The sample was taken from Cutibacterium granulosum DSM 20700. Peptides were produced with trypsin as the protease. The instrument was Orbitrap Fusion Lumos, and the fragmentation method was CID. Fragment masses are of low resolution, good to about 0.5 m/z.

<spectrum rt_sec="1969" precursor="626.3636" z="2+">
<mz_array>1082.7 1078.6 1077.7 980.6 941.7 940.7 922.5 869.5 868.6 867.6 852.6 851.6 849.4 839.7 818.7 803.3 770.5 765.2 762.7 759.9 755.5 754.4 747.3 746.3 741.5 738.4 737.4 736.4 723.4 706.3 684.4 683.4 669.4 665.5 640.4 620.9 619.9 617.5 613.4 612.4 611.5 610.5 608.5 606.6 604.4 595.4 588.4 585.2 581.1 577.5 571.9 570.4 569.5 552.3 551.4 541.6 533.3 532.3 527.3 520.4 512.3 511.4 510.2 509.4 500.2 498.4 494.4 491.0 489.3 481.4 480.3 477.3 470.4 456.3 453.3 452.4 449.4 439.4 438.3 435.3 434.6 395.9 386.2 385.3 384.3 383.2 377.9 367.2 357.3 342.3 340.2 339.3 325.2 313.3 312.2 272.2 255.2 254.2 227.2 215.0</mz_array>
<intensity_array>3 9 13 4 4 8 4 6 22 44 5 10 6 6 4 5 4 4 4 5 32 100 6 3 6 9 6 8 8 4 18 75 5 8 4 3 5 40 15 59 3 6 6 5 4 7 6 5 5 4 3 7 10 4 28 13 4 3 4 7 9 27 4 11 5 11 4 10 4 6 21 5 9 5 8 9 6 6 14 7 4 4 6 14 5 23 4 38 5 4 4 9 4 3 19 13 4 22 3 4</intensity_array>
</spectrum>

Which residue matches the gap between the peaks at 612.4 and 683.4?
Between the peaks lies a gap of 71.0, matching alanine (A), for which the residue mass is 71.0.

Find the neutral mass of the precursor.
By the relation M = (m/z − 1.00728) × 2, M is 1250.713 Da.

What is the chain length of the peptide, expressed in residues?
It has 12 residues.

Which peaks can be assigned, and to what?
y_2 +HR at 312.2, y_3 +A at 383.2, y_4 +Q at 511.4, y_5 +T at 612.4, y_6 +A at 683.4, y_7 +A at 754.4, y_8 +L at 867.6, y_9 +I at 980.6, y_9^2+ at 491.0, y_10^2+ +T at 541.6, b_3 +GLT at 272.2, b_4 +I at 385.3, b_5 +L at 498.4, b_6 +A at 569.5, b_7 +A at 640.4, b_8 +T at 741.5, b_10 +QA at 940.7, b_11 +H at 1077.7, y_6-18 at 665.5, y_7-18 at 736.4, b_3-18 at 254.2, b_4-18 at 367.2, b_5-18 at 480.3, b_6-18 at 551.4, b_8-18 at 723.4, b_9-18 at 851.6, a_4 at 357.3, a_5 at 470.4, parent-18^2+ at 617.5, y_3 iso1 at 384.3, y_4 iso1 at 512.3, b_6-18 iso1 at 552.3, y_5 iso1 at 613.4, y_6 iso1 at 684.4, y_7 iso1 at 755.5, y_8 iso1 at 868.6, b_10 iso1 at 941.7, b_11 iso1 at 1078.6

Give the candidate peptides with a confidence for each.
GLTILAATQAHR, firm, 99%

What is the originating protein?
PucR family transcriptional regulator (H641_00834, U1F348), residues 229 to 240.